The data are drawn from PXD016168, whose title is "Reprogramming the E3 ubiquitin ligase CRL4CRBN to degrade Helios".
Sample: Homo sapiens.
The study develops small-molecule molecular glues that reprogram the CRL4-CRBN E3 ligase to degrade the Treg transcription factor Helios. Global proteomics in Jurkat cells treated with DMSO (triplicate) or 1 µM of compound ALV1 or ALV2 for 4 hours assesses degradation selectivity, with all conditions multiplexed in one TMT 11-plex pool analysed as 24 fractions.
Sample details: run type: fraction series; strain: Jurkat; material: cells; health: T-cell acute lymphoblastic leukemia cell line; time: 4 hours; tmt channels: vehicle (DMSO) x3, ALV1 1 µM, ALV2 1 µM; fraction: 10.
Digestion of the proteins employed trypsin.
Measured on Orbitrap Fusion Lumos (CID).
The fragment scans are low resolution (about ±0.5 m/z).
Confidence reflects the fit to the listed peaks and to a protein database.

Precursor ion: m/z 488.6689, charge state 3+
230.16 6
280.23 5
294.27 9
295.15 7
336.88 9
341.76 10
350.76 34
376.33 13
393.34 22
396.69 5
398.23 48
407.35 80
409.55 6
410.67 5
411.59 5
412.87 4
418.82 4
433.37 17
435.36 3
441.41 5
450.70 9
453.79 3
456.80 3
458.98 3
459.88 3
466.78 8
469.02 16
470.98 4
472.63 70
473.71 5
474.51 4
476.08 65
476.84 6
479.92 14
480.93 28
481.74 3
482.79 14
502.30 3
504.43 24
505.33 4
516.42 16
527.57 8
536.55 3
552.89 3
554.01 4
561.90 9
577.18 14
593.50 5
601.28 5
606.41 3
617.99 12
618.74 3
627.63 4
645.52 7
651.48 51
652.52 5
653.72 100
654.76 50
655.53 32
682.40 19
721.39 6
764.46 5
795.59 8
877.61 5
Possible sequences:
1) [TMT6plex]-K[TMT6plex]IIGAFK[TMT6plex], probability 95%
Molecular formula: C62[13C]12H125N12[15N]3O14; Calculated mass: 1462.9844 Da; Precursor error: +0.3 ppm; Explained intensity: 25%; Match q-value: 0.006; Protein's organism: Homo sapiens; Measured neutral mass: 1462.985 Da
Fragment assignments: 376.33 y1, 651.48 y4, 764.46 y5, 877.61 y6, 294.27 b1++, 350.76 b2++, 407.35 b3++, 682.40 b2-H2O, 795.59 b3-H2O, 482.79 precursor-H2O+++, 652.52 y4 iso1